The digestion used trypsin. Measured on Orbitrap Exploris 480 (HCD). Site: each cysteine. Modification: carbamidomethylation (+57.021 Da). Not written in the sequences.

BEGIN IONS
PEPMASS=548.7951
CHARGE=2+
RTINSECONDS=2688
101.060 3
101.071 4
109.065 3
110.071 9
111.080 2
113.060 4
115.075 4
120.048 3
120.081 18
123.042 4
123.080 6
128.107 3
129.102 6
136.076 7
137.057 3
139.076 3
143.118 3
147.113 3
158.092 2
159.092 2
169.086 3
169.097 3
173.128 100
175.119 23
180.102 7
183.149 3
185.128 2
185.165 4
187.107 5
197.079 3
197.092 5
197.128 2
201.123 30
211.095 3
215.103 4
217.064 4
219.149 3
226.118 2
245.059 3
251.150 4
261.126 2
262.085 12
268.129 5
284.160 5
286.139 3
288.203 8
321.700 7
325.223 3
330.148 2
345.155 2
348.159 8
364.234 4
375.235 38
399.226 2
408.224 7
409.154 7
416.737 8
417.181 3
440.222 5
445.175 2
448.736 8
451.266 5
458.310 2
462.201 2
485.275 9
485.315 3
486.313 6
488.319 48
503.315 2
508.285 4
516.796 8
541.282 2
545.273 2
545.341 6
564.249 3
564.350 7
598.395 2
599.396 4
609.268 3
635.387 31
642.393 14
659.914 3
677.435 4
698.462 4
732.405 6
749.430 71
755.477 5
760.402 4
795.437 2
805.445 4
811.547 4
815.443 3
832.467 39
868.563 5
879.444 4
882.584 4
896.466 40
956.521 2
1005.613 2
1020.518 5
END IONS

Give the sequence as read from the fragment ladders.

The neutral mass is 1095.576 Da for the 2+ precursor at m/z 548.7951.

y series (read from the C-terminus; start 19.018, water plus a proton):
y1 175.119: +156.101 = R
y2 288.203: +113.084 = L/I
y3 375.235: +87.032 = S
y4 488.319: +113.084 = L/I
y5 635.387: +147.068 = F
y6 749.430: +114.043 = N
y7 896.466: +147.036 = M(+15.99)
Intact peptide (MH+) less the final y ion: 200.12 = a gap that fits L/I + S, or T + V (order open)

b series, read from the N-terminus, beginning at a proton (1.007):
b2 201.123: +200.116 = a gap that fits L/I + S, or T + V (order open)
b3 348.159: +147.036 = M(+15.99)
b4 462.201: +114.042 = N
b5 609.268: +147.067 = F

Putting the steps together: [200.116]M[Oxidation]NFLSLR. This is not a full sequence. L is written for L/I.

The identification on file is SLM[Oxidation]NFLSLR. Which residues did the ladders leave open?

SL accounts for the 200.116 gap (calc. 200.116).
The whole peptide comes to 1095.575 Da, against 1095.576 measured.

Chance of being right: 0.99
Assignments:
  120.081 F immonium
  158.092 y1-NH3
  173.128 a2
  175.119 y1
  201.123 b2
  261.126 int LM[Oxidation]
  262.085 int M[Oxidation]N
  284.160 b3-CH4SO
  288.203 y2
  330.148 b3-H2O
  348.159 b3
  375.235 y3
  409.154 int M[Oxidation]NF
  416.737 y7-CH4SO 2+
  440.222 y7-NH3 2+
  445.175 b4-NH3
  448.736 y7 2+
  462.201 b4
  488.319 y4
  516.796 precursor-CH4SO 2+
  545.273 b5-CH4SO
  609.268 b5
  635.387 y5
  732.405 y6-NH3
  749.430 y6
  832.467 y7-CH4SO
  879.444 y7-NH3
  896.466 y7